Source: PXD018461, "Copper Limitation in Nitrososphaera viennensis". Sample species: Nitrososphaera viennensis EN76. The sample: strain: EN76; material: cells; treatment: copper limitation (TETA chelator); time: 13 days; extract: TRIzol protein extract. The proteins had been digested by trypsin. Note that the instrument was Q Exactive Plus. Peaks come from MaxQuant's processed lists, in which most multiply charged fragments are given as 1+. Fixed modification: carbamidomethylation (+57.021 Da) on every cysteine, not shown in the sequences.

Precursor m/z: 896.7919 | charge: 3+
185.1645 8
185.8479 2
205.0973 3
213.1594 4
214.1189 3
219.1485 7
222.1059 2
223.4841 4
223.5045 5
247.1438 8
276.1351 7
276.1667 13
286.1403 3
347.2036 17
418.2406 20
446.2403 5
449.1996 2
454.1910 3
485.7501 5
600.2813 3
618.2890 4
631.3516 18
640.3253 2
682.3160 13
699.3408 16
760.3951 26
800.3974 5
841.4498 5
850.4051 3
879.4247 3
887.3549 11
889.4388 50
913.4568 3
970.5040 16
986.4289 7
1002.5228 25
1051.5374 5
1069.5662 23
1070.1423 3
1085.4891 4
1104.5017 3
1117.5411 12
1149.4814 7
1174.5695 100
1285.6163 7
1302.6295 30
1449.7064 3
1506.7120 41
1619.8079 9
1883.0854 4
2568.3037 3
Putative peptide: (ac)-SKNNNVTIGVLGFQGDIEENVAATR
How sure: 75%
Other contenders: SK(ac)NNNVTIGVLGFQGDIEENVAATR 25%
The fragments leave the site open.
Protein: Pyridoxal 5'-phosphate synthase subunit PdxT (pdxT, A0A060HQ20); Organism: Nitrososphaera viennensis; Measured neutral mass: 2687.354 Da
Ions assigned, assuming the first: 185.1645 = int(VL-CO), 205.0973 = int(GF), 213.1594 = int(VL), 214.1189 = int(NV), 276.1351 = int(FQ), 276.1667 = y2, 286.1403 = int(GDI), 347.2036 = y3, 418.2406 = y4, 446.2403 = int(LGFQ), 485.7501 = b9++, 600.2813 = b5, 631.3516 = y6, 682.3160 = b6-NH3, 699.3408 = b6, 760.3951 = y7, 800.3974 = b7, 889.4388 = y8, 970.5040 = b9, 1002.5228 = y9, 1069.5662 = b10, 1117.5411 = y10, 1174.5695 = y11, 1285.6163 = y12-NH3, 1302.6295 = y12, 1449.7064 = y13, 1506.7120 = y14, 1619.8079 = y15